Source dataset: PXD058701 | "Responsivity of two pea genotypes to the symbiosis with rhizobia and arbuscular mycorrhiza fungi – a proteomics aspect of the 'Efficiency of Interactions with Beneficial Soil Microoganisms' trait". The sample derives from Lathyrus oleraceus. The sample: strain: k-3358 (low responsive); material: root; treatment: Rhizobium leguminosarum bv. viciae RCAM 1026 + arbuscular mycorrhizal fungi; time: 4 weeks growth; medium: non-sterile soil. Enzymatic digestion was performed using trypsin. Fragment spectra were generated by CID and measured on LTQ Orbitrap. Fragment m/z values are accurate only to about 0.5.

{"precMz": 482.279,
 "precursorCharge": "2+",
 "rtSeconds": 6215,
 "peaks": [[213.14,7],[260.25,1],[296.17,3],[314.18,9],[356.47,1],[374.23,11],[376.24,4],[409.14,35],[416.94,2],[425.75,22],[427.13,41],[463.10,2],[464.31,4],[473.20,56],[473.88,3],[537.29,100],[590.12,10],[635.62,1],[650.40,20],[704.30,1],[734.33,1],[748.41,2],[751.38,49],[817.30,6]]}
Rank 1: (+42.01)-AVTLYNLK
Conf.: 0.99
PTMs: acetylation on the N-terminus
Elemental formula: C45H74N10O13
Explained intensity: 96%
Cleavages seen: 7 of 7
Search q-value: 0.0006
Source protein: Translation elongation factor EF1B beta/delta subunit guanine nucleotide exchange domain-containing protein (KIW84_040318, A0A9D4X5T2)
Protein positions: 2-9
Order not shown by the fragments: none
Annotation: [(260.25, "y2"), (374.23, "y3"), (537.29, "y4"), (650.40, "y5"), (751.38, "y6"), (376.24, "y6++"), (425.75, "y7++"), (213.14, "b2"), (314.18, "b3"), (427.13, "b4"), (590.12, "b5"), (704.30, "b6"), (817.30, "b7"), (296.17, "b3-H2O"), (409.14, "b4-H2O"), (473.20, "precursor-H2O++")]